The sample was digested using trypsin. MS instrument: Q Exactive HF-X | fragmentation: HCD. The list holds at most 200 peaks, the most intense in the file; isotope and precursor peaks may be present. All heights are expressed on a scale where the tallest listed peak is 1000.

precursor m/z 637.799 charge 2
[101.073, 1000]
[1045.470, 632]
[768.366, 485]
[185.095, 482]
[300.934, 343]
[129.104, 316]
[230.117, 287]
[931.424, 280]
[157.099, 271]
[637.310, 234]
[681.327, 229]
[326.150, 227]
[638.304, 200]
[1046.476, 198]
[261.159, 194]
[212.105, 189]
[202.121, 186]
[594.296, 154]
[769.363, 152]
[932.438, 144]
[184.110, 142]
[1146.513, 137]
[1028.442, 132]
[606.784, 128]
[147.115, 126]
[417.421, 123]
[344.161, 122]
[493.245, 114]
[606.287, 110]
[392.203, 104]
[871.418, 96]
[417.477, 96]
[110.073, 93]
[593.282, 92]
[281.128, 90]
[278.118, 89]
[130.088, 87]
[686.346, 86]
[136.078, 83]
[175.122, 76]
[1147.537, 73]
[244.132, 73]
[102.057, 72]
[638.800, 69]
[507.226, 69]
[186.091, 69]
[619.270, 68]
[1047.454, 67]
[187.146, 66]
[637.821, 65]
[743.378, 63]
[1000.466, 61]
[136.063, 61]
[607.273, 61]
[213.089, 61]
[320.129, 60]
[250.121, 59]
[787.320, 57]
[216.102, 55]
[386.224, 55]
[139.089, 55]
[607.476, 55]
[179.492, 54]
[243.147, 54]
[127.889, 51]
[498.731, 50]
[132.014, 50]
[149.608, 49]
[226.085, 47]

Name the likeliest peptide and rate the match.
[+57.0215]-ATNYSSTTMNK
Posterior probability: 85%

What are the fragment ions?
a1 101.073, y9 1045.470, y7 768.366, y1-H2O 129.104, b2 230.117, y8 931.424, y6 681.327, b3-H2O 326.150, y9 iso1 1046.476, y2 261.159, b2-H2O 212.105, a2 202.121, y5 594.296, y7 iso1 769.363, y10 1146.513, y9-NH3 1028.442, y1 147.115, b3 344.161, y4 493.245, y3 392.203, internal NY 278.118, y1-NH3 130.088, imm(Y) 136.078, y2-NH3 244.132, b4 507.226, internal NY-CO 250.121, internal TN 216.102, y2-H2O 243.147

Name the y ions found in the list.
y1, y2, y3, y4, y5, y6, y7, y8, y9 and y10.

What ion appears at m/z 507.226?
Peak at m/z 507.226, assigned b4: the first 4 residues (ATNY), charge 1+.

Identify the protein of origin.
ATP-binding cassette domain-containing protein (KII88_01770, A0AB35FXN7, Leuconostoc gelidum), residues 331 to 341 (other genes whose proteins hold it: 1).

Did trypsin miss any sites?
None were missed.